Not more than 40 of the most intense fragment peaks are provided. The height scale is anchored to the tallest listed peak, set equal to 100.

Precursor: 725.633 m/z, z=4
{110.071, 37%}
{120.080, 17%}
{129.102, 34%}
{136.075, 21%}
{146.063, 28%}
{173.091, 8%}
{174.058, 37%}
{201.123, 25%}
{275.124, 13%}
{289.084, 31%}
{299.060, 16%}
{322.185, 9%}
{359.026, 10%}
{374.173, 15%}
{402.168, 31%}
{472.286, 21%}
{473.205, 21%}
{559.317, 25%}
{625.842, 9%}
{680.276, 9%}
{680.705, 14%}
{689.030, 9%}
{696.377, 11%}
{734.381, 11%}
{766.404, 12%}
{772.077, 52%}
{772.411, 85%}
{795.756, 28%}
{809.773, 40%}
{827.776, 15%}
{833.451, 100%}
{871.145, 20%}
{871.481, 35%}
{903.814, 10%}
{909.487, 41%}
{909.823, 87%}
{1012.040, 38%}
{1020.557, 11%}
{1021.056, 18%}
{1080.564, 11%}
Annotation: imm. H (110.071); imm. F (120.080); a1 (146.063); b1 (174.058); int HH (275.124); b2 (289.084); int AIH (322.185); a3 (374.173); b3 (402.168); y4 (472.286); b4 (473.205); y5 (559.317); y16^3 (680.705); y6 (696.377); y18^3 (772.077); y18^3 M+1 (772.411); y19^3 (809.773); y21^3 (871.145); y21^3 M+1 (871.481); y22^3 (909.487); y22^3 M+1 (909.823); y16-17^2 (1012.040); y16^2 (1020.557); y16^2 M+1 (1021.056); y17-17^2 (1080.564)
Top hit: (ac)-MDIAIHHPWIRRPFFPFHSPSRL - 0.90
Modified residues: acetylation on the N-terminus
Elemental formula: C138H199N39O29S
Intensity explained: 70%
Cleavages seen: 9 of 22
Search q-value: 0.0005
Source protein: Alpha-crystallin B chain (CRYAB, P02511)

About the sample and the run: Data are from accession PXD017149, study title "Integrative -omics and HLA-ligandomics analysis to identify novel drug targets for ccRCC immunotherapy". The material is from Homo sapiens. Sample conditions: material: tumor tissue; clinical group: clear cell renal cell carcinoma; extract: HLA class II peptides (Tü39 and L243 immunoprecipitation). Take into account that no protease digestion was applied to these peptides. Mass spectrometer: LTQ Orbitrap. Fragmentation method: HCD.